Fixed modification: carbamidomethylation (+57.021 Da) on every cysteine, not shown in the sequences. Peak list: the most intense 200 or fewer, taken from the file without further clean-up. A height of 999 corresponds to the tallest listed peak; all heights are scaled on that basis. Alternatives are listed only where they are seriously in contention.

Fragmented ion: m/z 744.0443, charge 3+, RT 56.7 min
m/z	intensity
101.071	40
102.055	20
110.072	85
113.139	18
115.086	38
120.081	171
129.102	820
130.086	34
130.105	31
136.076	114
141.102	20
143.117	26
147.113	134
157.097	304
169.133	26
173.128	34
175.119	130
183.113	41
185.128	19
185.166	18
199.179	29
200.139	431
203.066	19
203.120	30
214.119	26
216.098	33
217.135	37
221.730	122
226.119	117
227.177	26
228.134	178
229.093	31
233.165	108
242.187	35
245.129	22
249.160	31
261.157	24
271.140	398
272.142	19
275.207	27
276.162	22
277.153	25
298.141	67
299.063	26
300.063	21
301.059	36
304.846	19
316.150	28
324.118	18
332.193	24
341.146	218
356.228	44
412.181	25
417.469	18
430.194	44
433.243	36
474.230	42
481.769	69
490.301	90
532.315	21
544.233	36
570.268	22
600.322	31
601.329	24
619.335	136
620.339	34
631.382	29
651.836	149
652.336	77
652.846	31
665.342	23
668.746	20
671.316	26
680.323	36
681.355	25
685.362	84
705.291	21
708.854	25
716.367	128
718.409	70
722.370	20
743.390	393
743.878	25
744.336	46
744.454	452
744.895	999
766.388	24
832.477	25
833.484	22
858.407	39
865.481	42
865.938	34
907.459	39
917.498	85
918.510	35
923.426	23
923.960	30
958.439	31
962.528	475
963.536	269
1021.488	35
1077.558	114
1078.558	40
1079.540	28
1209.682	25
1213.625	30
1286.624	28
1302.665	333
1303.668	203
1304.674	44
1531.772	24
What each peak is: 147.11 is y1 +K, 275.21 is y2 +K, 490.30 is y4 +NT, 619.34 is y5 +E, 718.41 is y6 +V, 865.48 is y7 +F, 433.24 is y7++, 962.53 is y8 +P, 481.77 is y8++, 1077.56 is y9 +D, 1302.67 is y11 +PQ, 651.84 is y11++, 708.85 is y12++ +N, 865.94 is y15++ +SLN, 157.10 is b2 +GV, 271.14 is b3 +N, 130.09 is y1-NH3, 681.36 is b7-H2O, 129.10 is a2, 200.14 is internal-NI-CO, 203.07 is internal-DS, 214.12 is internal-VN, 216.10 is internal-NT, 217.14 is internal-PF-CO, 226.12 is internal-PQ, 228.13 is internal-NI, 229.09 is internal-NN, 245.13 is internal-PF, 298.14 is internal-IDS-H2O, 316.15 is internal-IDS, 341.15 is internal-PQD, 430.19 is internal-NIDS, 101.07 is Q immonium, 102.06 is E immonium, 120.08 is F immonium, 130.11 is a2 iso1, 272.14 is b3 iso1, 620.34 is y5 iso1, 652.34 is y11++ iso1, 963.54 is y8 iso1, 1078.56 is y9 iso1, 1303.67 is y11 iso1, 1304.67 is y11 iso2
Rank 1: GVNIDSLNNPQDPFVENTKK with an M+1 precursor (strong, 90%)
Modified residues: none | Chemical formula: C96H153N27O34 | Matched intensity: 56% | Backbone bonds with an ion: 13 of 19 | Protein's organism: Homo sapiens | Neutral mass: 2229.111 Da (M+1 peak) | Residues whose order the peaks leave open: G1-V2, I4-D5, S6-N8, P10-Q11, N17-T18

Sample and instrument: The sample analysed here came from Homo sapiens. Conditions of this sample: material: liver tissue; method: LC-MS/MS, Q Exactive HF. Which fragmentation method? HCD.